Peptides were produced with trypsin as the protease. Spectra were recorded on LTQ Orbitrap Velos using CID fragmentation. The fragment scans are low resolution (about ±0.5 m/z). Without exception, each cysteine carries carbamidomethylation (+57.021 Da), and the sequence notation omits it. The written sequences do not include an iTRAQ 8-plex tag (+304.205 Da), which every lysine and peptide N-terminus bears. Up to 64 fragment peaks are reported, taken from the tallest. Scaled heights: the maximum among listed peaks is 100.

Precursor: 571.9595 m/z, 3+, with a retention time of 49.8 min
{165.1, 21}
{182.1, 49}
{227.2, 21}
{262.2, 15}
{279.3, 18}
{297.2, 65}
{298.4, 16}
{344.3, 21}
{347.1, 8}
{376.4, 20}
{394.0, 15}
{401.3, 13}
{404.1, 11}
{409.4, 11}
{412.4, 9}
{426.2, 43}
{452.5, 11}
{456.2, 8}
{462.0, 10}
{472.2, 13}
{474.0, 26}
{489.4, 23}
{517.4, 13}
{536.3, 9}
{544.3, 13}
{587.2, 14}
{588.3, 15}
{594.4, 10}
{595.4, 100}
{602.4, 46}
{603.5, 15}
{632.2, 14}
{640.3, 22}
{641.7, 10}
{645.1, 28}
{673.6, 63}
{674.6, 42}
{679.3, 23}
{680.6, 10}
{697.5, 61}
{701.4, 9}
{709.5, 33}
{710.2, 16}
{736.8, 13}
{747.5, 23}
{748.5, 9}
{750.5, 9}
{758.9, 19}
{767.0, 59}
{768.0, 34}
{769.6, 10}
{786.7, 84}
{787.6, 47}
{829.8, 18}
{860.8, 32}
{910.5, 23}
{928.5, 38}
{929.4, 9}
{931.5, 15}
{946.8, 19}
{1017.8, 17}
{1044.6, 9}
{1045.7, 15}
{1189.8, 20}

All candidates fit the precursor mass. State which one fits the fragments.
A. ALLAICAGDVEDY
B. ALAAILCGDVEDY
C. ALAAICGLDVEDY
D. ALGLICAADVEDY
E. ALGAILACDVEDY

A.

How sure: high, 99%
Fragment matches: y1 = 182.1, y2-H2O = 279.3, y2 = 297.2, b1 = 376.4, y3 = 426.2, b6++ = 474.0, b2 = 489.4, b9++ = 595.4, b3 = 602.4, b3 isotope = 603.5, y5 = 640.3, b10++ = 645.1, b4 = 673.6, y6 = 697.5, b11++ = 709.5, b12++ = 767.0, b5 = 786.7, b5 isotope = 787.6, y8 = 928.5, y8 isotope = 929.4, b6 = 946.8, b7 = 1017.8, b9 = 1189.8